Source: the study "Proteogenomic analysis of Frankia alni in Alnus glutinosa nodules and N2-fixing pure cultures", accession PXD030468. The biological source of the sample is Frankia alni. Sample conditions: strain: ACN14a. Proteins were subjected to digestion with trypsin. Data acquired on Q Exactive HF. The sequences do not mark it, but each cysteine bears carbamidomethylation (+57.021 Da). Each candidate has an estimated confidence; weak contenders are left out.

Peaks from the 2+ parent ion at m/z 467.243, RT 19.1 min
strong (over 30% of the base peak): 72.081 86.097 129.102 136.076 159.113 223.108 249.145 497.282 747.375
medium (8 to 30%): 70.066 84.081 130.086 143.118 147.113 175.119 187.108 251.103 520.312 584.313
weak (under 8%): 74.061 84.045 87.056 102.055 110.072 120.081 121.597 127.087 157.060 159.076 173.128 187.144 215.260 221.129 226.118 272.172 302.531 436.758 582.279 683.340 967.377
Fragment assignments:
mz,ion
70.07,Imm-P
72.08,Imm-V
136.08,Imm-Y
159.11,a2
175.12,y1
187.11,b2
223.11,YS-CO internal
226.12,PGA internal
249.15,y5^2
251.10,YS internal
272.17,y2
497.28,y5
584.31,y6
747.38,y7
Putative peptide: SVYSPGAPR
Certainty: highly likely, 95%
Modifications: none; Explained intensity: 64%; Bond coverage: 5 of 8; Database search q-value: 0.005; Organism: Frankia alni; Observed mass: 932.471 Da